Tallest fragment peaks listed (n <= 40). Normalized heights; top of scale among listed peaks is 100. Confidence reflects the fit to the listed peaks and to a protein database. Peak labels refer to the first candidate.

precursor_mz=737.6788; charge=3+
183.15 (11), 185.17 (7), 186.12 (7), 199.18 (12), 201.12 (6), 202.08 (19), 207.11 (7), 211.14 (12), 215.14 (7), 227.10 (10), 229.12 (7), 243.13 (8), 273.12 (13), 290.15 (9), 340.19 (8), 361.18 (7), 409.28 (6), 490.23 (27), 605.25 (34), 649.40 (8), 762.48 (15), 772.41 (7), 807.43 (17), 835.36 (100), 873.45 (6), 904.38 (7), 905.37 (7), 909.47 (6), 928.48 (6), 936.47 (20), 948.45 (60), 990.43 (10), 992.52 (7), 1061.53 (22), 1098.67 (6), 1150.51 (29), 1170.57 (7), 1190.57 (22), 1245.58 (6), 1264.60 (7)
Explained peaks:
290.15 y(2)
361.18 y(3)
490.23 y(4)
605.25 y(5)
948.45 y(8)
1061.53 y(9)
1190.57 y(10)
202.08 b(2)
273.12 b(3)
835.36 b(8)
1150.51 b(11)
904.38 b(9)-H2O
1245.58 b(12)-H2O
201.12 int. VE-CO
215.14 int. EI-CO
229.12 int. VE
243.13 int. EI
Proposed sequence: NSASFNVDSVEILVMDEADR
Conf.: 99%
Theoretical neutral mass: 2210.0161 Da; Mass error: -0.7 ppm; Explained intensity: 65%; Bonds covered: 10 of 19; Residues whose order the peaks leave open: N1-S2, S4-D8, S9-V10, L13-M15, D19-R20

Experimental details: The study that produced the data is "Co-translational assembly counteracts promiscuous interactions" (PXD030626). The material is from Saccharomyces cerevisiae. The study asks whether structural motifs in yeast nucleoporins drive co-translational assembly of nuclear pore subcomplexes. Quantitative mass spectrometry of StrepII-tagged Nsp1 pull-downs compared complex composition between Nup57 wild-type and Nup57 mutant strains (alpha-beta domain deletion and CCS1 chimeras with Nup82). Sample details: material: affinity pull-down eluate. Proteins were digested with trypsin. Instrument used: Orbitrap Fusion Lumos. Charge deconvolution was applied to those fragments whose charge was readable.